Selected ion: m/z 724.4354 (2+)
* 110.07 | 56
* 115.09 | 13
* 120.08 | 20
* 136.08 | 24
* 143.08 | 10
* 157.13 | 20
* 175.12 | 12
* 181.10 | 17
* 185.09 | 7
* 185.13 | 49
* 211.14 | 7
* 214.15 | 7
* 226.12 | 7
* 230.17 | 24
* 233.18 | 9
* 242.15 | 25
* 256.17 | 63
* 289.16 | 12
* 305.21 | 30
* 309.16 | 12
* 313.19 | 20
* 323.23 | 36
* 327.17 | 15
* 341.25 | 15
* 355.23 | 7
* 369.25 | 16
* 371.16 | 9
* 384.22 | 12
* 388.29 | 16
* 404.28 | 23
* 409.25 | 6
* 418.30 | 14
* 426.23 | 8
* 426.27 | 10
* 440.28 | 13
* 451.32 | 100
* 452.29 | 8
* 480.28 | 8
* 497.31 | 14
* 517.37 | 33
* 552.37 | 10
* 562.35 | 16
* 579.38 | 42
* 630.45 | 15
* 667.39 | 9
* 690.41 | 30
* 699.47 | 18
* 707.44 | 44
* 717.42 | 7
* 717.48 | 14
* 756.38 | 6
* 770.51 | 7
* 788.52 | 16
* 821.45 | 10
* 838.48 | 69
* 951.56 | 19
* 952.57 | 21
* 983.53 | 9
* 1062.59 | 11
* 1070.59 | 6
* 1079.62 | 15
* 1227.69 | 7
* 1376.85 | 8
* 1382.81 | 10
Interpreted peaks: 451.32 -> y(1), 579.38 -> y(2), 707.44 -> y(3), 838.48 -> y(4), 951.56 -> y(5), 1079.62 -> y(6), 185.13 -> b(2), 256.17 -> b(3), 369.25 -> b(4), 497.31 -> b(5), 562.35 -> y(2)-NH3, 690.41 -> y(3)-NH3, 821.45 -> y(4)-NH3, 1062.59 -> y(6)-NH3, 480.28 -> b(5)-NH3, 157.13 -> a(2), 341.25 -> a(4), 115.09 -> int AA-CO, 143.08 -> int AA, 214.15 -> int LQ-CO, 242.15 -> int LQ, 313.19 -> int ALQ, 355.23 -> int LQL, 384.22 -> int AALQ, 426.27 -> int ALQL, 305.21 -> cleaved tag, 952.57 -> y(5) M+1
What it could be: {"LAALQLMQQK(tmtpro)": "99%"}
Modified residues: a TMTpro tag on K10
Matched intensity: 57%
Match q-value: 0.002
Neutral mass: 1446.856 Da
Residues the ladder does not order: L1-A2

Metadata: The origin of the sample is Rattus norvegicus. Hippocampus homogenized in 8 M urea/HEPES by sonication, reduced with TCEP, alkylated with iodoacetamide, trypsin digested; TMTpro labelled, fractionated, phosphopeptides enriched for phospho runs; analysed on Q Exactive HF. Sample details: material: hippocampus; time: young adult (8 weeks old at start); tmt mix: ethanol gavage and water gavage rats; fraction: 13. The peptides come from proteins digested with trypsin. The instrument was Q Exactive HF.